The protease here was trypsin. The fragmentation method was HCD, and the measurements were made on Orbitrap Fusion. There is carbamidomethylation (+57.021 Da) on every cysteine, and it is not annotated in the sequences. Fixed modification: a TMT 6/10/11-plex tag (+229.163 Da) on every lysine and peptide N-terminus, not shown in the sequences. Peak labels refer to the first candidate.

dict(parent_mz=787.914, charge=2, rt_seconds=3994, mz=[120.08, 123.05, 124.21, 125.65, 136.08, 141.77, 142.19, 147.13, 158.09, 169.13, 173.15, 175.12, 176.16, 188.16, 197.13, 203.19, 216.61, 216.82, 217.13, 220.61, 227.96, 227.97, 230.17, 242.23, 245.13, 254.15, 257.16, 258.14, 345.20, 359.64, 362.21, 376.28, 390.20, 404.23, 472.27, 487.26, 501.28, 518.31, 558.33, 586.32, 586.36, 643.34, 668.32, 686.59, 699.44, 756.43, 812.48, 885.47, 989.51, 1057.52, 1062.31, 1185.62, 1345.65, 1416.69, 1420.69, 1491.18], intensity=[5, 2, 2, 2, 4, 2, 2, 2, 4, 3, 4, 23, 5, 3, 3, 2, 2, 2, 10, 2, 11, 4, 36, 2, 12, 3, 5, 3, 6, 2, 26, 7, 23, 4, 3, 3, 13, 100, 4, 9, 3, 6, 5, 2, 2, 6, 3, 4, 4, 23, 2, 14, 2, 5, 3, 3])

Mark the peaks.
y1 175.12
y4 518.31
y9 989.51
y11 1185.62
b1 390.20
b2 487.26
b3 586.32
b4 643.34
b5 756.43
b6 885.47
b8 1057.52
y1-NH3 158.09
y2-NH3 257.16
y3-NH3 404.23
y4-NH3 501.28
a1 362.21
a3 558.33
PV-CO internal 169.13
PV internal 197.13
PF-CO internal 217.13
PF internal 245.13
PVG internal 254.15
immonium F 120.08
whole tag 230.17

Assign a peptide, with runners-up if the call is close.
CPVGLEGDPFVR (confidence 0.99)

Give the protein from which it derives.
Dumpy, isoform Q (dpy, M9PB30), residues 21761 to 21772.